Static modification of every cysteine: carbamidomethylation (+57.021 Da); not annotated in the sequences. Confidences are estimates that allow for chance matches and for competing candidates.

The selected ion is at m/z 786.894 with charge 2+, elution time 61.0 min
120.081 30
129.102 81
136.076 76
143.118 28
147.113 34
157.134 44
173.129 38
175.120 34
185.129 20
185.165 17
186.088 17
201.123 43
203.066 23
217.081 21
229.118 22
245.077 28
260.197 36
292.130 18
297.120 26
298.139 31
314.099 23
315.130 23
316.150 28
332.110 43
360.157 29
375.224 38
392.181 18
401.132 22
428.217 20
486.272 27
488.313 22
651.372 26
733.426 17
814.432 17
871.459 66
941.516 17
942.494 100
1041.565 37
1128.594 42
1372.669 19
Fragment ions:
y1-H2O+: 129.102
immonium Y: 136.076
y1+: 147.113
a2+: 173.129
b2+: 201.123
SD internal: 203.066
ES internal: 217.081
LN(deam) internal: 229.118
DE internal: 245.077
y2+: 260.197
AGY internal: 292.130
b3-H2O+: 298.139
SDE-H2O internal: 314.099
b3+: 316.150
SDE internal: 332.110
y3+: 375.224
YLN(deam) internal: 392.181
y4+: 488.313
y5+: 651.372
y6+: 814.432
y7+: 871.459
y8+: 942.494
y9+: 1041.565
y10+: 1128.594
y12+: 1372.669
Top candidate: LSDESVAGYYLN(deam)LK
P(correct): 0.99
PTMs: deamidation on N12 | Calculated monoisotopic mass: 1571.7719 Da | Bonds covered: 12 of 13 | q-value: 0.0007 | Order taken from the database: L1-S2

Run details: Sample details: organism: Metallosphaera javensis; material: whole cells; treatment: none (host monoculture). Cleavage enzyme: trypsin. The mass spectrometer used was Orbitrap Exploris 480, with HCD as the fragmentation method.